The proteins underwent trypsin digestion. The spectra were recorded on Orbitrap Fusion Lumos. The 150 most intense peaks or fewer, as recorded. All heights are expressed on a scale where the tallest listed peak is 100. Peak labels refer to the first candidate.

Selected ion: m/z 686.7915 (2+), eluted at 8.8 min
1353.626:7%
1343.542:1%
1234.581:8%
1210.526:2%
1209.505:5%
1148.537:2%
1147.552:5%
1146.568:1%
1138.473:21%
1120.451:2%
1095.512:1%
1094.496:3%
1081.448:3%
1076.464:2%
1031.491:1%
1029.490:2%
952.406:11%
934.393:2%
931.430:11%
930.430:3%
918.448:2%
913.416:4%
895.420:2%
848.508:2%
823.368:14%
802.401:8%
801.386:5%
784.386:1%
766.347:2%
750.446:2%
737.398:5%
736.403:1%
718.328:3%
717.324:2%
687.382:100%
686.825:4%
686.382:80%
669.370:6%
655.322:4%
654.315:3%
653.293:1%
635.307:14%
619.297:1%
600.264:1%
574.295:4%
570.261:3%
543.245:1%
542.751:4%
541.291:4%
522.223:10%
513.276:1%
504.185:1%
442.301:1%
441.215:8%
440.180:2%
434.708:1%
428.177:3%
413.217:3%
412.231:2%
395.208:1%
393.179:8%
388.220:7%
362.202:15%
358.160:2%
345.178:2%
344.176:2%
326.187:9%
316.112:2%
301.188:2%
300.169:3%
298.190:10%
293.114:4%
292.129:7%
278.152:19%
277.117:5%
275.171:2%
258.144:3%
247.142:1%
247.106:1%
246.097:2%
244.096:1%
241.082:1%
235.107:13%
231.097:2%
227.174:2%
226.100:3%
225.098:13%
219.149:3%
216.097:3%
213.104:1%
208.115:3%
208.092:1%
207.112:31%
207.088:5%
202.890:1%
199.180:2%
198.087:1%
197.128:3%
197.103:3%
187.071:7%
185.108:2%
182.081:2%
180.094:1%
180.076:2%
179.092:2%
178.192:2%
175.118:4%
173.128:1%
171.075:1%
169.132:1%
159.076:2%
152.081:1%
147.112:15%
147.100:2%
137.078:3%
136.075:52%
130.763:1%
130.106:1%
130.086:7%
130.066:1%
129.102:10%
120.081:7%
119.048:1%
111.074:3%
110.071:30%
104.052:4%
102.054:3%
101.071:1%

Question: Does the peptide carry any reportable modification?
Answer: No, nothing to report.

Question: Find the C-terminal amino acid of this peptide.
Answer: K, lysine.

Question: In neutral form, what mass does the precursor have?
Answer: Subtract 1.00728 from the m/z and multiply the result by 2: 1371.568 Da.

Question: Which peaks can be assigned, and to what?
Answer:
- imm. E, 102.054
- imm. M, 104.052
- y1-H2O, 129.102
- y1-NH3, 130.086
- y1-H2O 13C, 130.106
- imm. Y, 136.075
- imm. Y 13C, 137.078
- y1, 147.112
- GE-CO internal, 159.076
- GE internal, 187.071
- a2, 207.112
- a2 13C, 208.115
- b2, 235.107
- y2, 278.152
- b3, 292.129
- GEE internal, 316.112
- IED internal, 358.160
- y3, 393.179
- y4, 522.223
- y5, 635.307
- y6, 766.347
- y7, 823.368
- y8-H2O, 934.393
- y8, 952.406
- y9, 1081.448
- y10, 1138.473
- y11, 1209.505

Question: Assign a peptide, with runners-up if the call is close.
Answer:
1. YAGEEGMIEDMK | 99%

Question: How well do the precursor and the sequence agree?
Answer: That is an error of -0.2 ppm, since the calculated m/z is 686.7916.

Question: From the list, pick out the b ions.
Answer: b2 and b3.

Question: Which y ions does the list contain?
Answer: y1, y2, y3, y4, y5, y6, y7, y8, y9, y10 and y11.